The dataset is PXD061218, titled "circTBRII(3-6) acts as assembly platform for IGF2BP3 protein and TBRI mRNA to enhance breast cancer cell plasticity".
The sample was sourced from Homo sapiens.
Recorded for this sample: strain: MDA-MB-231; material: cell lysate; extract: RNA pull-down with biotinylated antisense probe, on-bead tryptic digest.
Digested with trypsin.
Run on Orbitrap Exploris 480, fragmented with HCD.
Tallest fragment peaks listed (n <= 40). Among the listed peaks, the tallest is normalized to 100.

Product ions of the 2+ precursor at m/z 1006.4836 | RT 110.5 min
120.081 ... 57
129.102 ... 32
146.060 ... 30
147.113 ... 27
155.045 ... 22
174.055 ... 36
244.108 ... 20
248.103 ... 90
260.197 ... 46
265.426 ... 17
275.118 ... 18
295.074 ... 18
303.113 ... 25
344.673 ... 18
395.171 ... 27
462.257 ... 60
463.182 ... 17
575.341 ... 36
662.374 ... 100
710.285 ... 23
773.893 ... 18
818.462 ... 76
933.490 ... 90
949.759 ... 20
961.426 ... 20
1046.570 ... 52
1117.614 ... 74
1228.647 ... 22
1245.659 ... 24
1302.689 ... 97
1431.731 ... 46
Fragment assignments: 120.081 is immonium F | 129.102 is y1-18 | 147.113 is y1 | 248.103 is b2 | 260.197 is y2 | 395.171 is b3 | 462.257 is y4 | 463.182 is FDAE internal | 575.341 is y5 | 662.374 is y6 | 710.285 is b6 | 818.462 is y8 | 933.490 is y9 | 1046.570 is y10 | 1117.614 is y11 | 1228.647 is y12-17 | 1245.659 is y12 | 1302.689 is y13 | 1431.731 is y14
Suggested sequence: GW[+3.9949]FDAEGQALDGVSISDLK, 0.85 / anything else, 0.15
Chemical formula: C88H134N22O32 | Calculated mass: 2010.9535 Da | Cleavages seen: 14 of 18 | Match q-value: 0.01 | Order taken from the database: G1-W2, D4-A5, G12-V13, S16-D17